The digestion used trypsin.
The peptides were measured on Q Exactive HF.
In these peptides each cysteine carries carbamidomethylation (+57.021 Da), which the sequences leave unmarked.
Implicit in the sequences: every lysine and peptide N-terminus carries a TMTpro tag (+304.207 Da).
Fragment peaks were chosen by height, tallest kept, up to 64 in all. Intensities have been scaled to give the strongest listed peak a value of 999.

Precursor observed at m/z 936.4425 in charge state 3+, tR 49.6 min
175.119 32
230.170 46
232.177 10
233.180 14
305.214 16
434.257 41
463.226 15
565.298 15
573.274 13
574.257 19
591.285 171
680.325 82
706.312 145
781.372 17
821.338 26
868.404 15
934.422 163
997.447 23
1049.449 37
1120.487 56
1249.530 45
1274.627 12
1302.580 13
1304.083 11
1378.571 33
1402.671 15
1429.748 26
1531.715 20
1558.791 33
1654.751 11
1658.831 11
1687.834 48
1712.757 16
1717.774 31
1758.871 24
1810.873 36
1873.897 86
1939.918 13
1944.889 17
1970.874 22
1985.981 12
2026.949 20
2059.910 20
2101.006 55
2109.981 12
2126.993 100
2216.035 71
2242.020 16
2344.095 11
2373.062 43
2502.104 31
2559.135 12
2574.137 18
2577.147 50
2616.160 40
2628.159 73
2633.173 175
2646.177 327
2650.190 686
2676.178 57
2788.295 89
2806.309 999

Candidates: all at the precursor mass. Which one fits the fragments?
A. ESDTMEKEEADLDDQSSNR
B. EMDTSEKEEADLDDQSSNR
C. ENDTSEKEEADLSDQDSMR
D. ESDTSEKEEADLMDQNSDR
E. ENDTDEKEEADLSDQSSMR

Candidate B. Count the b and y ions that match: 21 for A, 24 for B, 3 for C, 3 for D and 3 for E.

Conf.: firm
Matched peaks: 175.12 = y_1; 463.23 = y_4; 591.29 = y_5; 706.31 = y_6; 821.34 = y_7; 934.42 = y_8; 1049.45 = y_9; 1120.49 = y_10; 1249.53 = y_11; 1378.57 = y_12; 1810.87 = y_13; 1939.92 = y_14; 2026.95 = y_15; 434.26 = b_1; 565.30 = b_2; 680.33 = b_3; 781.37 = b_4; 868.40 = b_5; 997.45 = b_6; 1429.75 = b_7; 1558.79 = b_8; 1687.83 = b_9; 1758.87 = b_10; 1873.90 = b_11; 573.27 = y_5-H2O; 574.26 = y_5-NH3; 2109.98 = y_16-H2O; 2616.16 = b_18-NH3; 305.21 = intact tag